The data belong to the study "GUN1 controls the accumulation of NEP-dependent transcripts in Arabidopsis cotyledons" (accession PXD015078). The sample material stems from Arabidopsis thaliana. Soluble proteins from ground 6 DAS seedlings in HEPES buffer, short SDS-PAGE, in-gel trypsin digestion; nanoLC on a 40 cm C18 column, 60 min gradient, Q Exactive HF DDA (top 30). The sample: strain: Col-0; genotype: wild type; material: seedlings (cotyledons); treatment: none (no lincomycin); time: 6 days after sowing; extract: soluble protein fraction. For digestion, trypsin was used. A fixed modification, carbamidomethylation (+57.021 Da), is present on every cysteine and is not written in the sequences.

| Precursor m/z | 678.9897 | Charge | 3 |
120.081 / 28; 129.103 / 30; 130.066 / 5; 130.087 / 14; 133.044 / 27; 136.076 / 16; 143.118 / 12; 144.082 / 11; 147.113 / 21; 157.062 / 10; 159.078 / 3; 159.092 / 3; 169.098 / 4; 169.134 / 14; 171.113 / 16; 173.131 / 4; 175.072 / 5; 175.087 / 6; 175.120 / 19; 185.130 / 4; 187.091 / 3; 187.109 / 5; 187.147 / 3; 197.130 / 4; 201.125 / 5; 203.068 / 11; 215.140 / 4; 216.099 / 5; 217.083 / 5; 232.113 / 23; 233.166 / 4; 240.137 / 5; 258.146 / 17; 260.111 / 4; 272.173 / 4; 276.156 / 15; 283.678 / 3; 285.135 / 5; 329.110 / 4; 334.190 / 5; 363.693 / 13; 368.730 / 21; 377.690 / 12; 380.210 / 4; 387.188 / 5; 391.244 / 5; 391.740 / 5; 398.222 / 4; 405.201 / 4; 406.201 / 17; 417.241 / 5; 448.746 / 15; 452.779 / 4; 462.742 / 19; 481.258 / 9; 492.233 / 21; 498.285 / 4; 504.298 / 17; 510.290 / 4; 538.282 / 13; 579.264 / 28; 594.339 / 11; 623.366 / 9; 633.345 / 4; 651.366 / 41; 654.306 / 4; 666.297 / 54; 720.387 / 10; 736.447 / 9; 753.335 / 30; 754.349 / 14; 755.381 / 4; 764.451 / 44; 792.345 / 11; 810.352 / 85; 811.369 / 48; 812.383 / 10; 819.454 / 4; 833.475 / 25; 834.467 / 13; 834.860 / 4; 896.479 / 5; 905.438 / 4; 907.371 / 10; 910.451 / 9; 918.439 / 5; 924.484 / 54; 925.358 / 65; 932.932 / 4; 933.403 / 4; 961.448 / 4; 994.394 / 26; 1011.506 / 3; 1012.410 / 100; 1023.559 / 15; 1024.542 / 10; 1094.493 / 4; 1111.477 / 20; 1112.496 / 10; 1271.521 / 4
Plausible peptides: {"LGPVHFICVSDGSSSSEEK": "99%"}
Modified residues: only the fixed ones; Calculated monoisotopic mass: 2033.9364 Da; Error: +5.3 ppm; Cleavages seen: 17 of 18; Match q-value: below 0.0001; Measured neutral mass: 2033.947 Da
Peaks accounted for:
m/z 147.113: y1 +K
m/z 276.156: y2 +E
m/z 405.201: y3 +E
m/z 492.233: y4 +S
m/z 579.264: y5 +S
m/z 666.297: y6 +S
m/z 753.335: y7 +S
m/z 810.352: y8 +G
m/z 925.358: y9 +D
m/z 1012.410: y10 +S
m/z 1111.477: y11 +V
m/z 1271.521: y12 +C
m/z 834.860: y15^2 +HFI
m/z 932.932: y17^2 +PV
m/z 961.448: y18^2 +G
m/z 171.113: b2 +LG
m/z 504.298: b5 +PVH
m/z 651.366: b6 +F
m/z 764.451: b7 +I
m/z 924.484: b8 +C
m/z 462.742: b8^2
m/z 1023.559: b9 +V
m/z 129.103: y1-H2O
m/z 130.087: y1-NH3
m/z 258.146: y2-H2O
m/z 130.066: y2-NH3^2
m/z 387.188: y3-H2O
m/z 792.345: y8-H2O
m/z 907.371: y9-H2O
m/z 994.394: y10-H2O
m/z 633.345: b6-H2O
m/z 143.118: a2
m/z 623.366: a6
m/z 157.062: internal-SS-H2O
m/z 169.098: internal-VS-H2O
m/z 169.134: internal-PV-CO
m/z 175.072: internal-SS
m/z 187.109: internal-VS
m/z 197.130: internal-PV
m/z 203.068: internal-SD
m/z 217.083: internal-SE
m/z 285.135: internal-HF
m/z 334.190: internal-PVH
m/z 398.222: internal-HFI
m/z 481.258: internal-PVHF
m/z 594.339: internal-PVHFI
m/z 120.081: immonium F
m/z 133.044: immonium C(cam)